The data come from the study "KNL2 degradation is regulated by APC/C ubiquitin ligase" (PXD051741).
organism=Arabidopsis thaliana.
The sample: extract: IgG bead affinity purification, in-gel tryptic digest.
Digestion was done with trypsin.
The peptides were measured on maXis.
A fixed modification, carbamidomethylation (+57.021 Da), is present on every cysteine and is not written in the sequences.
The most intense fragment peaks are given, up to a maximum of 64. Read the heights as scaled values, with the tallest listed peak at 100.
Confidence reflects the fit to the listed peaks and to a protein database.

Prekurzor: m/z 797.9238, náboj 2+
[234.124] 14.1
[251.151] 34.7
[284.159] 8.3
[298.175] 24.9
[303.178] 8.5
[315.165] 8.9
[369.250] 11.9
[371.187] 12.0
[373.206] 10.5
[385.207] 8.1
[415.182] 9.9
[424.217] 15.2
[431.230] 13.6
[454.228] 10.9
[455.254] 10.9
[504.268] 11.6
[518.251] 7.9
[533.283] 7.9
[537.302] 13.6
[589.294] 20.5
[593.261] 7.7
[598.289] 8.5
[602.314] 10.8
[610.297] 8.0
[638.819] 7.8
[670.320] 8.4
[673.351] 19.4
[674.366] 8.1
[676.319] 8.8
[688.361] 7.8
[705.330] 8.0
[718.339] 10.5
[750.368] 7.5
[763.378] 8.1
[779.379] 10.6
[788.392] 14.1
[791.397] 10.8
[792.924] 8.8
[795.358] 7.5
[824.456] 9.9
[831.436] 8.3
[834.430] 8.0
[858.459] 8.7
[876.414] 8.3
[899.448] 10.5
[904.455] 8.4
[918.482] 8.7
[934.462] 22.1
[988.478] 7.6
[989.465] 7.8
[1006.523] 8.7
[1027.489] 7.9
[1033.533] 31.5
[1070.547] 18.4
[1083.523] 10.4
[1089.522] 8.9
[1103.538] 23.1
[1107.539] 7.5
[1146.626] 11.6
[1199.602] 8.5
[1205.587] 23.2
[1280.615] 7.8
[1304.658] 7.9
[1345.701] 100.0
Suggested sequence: ISTFLVTNAQFPEK
Match confidence: very likely
PTMs: none
Formula: C74H115N17O22
Theoretical neutral mass: 1593.8403 Da
Error: -4.5 ppm
Bond coverage: 4 of 13
Order taken from the database: I1-F4, T7-F11, P12-K14
Ion assignments: 284.16 = b3-H2O; 373.21 = y3; 431.23 = b4-H2O; 858.46 = b8-H2O; 934.46 = y8; 1033.53 = y9; 1146.63 = y10